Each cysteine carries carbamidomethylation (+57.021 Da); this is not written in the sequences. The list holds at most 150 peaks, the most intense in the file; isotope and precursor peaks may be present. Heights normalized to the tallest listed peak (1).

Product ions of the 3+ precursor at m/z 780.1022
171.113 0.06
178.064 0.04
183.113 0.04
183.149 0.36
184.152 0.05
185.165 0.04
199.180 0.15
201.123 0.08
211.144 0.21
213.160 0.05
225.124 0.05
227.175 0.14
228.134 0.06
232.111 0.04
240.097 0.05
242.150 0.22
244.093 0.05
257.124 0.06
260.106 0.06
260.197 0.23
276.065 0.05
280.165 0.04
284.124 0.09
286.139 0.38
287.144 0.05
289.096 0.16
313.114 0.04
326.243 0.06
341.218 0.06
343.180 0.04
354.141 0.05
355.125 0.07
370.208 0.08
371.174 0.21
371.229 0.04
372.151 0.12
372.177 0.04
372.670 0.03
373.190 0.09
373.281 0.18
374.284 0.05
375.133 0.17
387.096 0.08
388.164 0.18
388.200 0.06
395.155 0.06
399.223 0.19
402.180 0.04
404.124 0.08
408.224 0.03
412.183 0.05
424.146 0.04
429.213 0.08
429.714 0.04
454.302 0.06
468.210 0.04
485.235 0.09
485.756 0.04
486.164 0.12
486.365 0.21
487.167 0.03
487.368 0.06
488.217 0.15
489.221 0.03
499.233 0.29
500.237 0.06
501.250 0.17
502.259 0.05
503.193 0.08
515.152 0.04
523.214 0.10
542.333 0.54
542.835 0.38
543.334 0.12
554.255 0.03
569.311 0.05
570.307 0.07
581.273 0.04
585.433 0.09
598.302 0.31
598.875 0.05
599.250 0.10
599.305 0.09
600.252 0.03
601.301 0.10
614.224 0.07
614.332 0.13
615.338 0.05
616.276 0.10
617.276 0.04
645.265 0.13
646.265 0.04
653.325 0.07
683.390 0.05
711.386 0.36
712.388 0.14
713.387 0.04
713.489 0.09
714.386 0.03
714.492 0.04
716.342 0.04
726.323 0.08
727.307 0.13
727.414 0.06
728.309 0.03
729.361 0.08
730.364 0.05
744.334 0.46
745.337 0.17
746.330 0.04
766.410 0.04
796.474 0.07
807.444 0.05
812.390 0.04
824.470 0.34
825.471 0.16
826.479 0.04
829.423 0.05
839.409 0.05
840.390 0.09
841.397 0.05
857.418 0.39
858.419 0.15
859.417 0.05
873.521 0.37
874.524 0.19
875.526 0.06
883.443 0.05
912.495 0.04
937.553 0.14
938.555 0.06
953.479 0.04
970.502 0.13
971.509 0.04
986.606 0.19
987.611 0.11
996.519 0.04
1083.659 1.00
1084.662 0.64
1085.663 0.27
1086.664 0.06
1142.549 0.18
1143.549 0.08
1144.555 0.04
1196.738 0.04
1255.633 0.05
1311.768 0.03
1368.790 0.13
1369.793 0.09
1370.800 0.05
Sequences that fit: {"LQQDCVLLGDLPLCQVLLIK": "high"}
Modifications: only the fixed ones; Molecular formula: C104H180N26O30S2; Theoretical neutral mass: 2337.2800 Da; Bonds covered: 17 of 19; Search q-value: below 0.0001; Precursor neutral mass: 2337.285 Da; Order taken from the database: L1-Q2, I19-K20
Fragment assignments: 260.197 y2 +IK, 373.281 y3 +L, 486.365 y4 +L, 585.433 y5 +V, 713.489 y6 +Q, 873.521 y7 +C, 986.606 y8 +L, 1083.659 y9 +P, 542.333 y9²⁺, 1196.738 y10 +L, 598.875 y10²⁺, 1311.768 y11 +D, 1368.790 y12 +G, 242.150 b2 +LQ, 370.208 b3 +Q, 485.235 b4 +D, 645.265 b5 +C, 744.334 b6 +V, 857.418 b7 +L, 970.502 b8 +L, 1142.549 b10 +GD, 1255.633 b11 +L, 225.124 b2-NH3, 468.210 b4-NH3, 726.323 b6-H2O, 727.307 b6-NH3, 839.409 b7-H2O, 840.390 b7-NH3, 953.479 b8-NH3, 716.342 a6, 829.423 a7, 171.113 internal LG, 183.149 internal LP-CO, 185.165 internal VL-CO, 199.180 internal LL-CO, 211.144 internal LP, 213.160 internal VL, 227.175 internal LL, 228.134 internal QV, 232.111 internal CV-CO, 244.093 internal QD, 257.124 internal QQ, 260.106 internal CV, 276.065 internal DC, 286.139 internal LGD, 289.096 internal CQ, 326.243 internal VLL, 341.218 internal QVL, 371.174 internal PLC, 372.151 internal QQD, 373.190 internal CVL, 375.133 internal DCV, 388.164 internal CQV, 399.223 internal LLGD, 402.180 internal LCQ, 404.124 internal QDC, 454.302 internal QVLL, 488.217 internal DCVL, 499.233 internal PLCQ, 501.250 internal LCQV, 503.193 internal QDCV, 598.302 internal PLCQV, 711.386 internal PLCQVL, 184.152 internal LP-CO isotope, 287.144 internal LGD isotope, 372.177 internal PLC isotope, 374.284 y3 isotope, 487.368 y4 isotope, 489.221 internal DCVL isotope, 500.237 internal PLCQ isotope, 542.835 y9²⁺ isotope, 543.334 y9²⁺ 2nd isotope, 599.305 internal PLCQV isotope, 646.265 b5 isotope, 712.388 internal PLCQVL isotope, 713.387 internal PLCQVL 2nd isotope, 714.386 internal PLCQVL 3rd isotope, 714.492 y6 isotope, 728.309 b6-NH3 isotope, 745.337 b6 isotope, 841.397 b7-NH3 isotope, 858.419 b7 isotope, 859.417 b7 2nd isotope, 874.524 y7 isotope, 875.526 y7 2nd isotope, 971.509 b8 isotope, 987.611 y8 isotope, 1084.662 y9 isotope, 1085.663 y9 2nd isotope, 1086.664 y9 3rd isotope, 1143.549 b10 isotope, 1144.555 b10 2nd isotope, 1369.793 y12 isotope, 1370.800 y12 2nd isotope

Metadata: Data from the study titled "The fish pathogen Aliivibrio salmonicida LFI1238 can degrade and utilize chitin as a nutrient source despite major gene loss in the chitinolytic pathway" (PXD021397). Sample from Aliivibrio salmonicida LFI1238. Conditions of this sample: strain: LFI1238; medium: minimal medium with 1% beta-chitin as sole carbon source; time: mid-exponential phase. The protease here was trypsin. The mass spectrometer used was Q Exactive, with HCD as the fragmentation method.